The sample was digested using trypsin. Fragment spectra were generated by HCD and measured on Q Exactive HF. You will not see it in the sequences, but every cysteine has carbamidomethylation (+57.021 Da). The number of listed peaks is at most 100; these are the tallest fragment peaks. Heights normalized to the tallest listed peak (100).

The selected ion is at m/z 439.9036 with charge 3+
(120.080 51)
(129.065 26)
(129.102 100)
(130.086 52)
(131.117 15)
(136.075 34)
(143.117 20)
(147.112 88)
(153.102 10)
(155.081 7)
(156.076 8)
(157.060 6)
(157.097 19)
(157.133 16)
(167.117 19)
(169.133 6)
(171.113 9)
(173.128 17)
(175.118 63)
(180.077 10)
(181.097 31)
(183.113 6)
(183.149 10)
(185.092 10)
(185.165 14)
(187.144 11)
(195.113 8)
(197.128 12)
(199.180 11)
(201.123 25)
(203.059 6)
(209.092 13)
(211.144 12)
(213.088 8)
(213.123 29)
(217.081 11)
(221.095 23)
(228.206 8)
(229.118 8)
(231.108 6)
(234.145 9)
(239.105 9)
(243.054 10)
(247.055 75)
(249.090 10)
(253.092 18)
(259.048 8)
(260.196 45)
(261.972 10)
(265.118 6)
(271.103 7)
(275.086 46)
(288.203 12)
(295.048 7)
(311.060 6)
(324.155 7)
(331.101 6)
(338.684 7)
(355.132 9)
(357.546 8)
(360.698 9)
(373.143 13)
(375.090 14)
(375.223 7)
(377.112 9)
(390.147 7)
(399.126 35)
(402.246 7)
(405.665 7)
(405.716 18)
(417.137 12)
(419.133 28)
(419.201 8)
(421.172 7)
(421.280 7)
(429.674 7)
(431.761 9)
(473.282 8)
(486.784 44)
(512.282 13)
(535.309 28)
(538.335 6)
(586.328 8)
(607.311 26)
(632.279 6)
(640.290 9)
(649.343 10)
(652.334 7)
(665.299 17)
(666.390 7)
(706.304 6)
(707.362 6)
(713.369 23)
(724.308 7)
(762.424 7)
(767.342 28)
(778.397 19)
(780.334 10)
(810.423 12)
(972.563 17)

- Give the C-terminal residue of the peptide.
  Lysine (K).

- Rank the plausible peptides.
    M(+15.99)TPPLLHHDLK | very strong

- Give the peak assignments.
  129.102  y1-H2O
130.086  y1-NH3
147.112  y1
185.092  b2-CH4SO
221.095  a2
249.090  b2
260.196  y2
375.223  y3
421.280  int. PPLL
486.784  y8++
512.282  y4
535.309  y9++
649.343  y5
713.369  int. PLLHHD
762.424  y6
972.563  y8

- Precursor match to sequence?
  The calculated value is m/z 439.9043, and the resulting error is -1.6 ppm.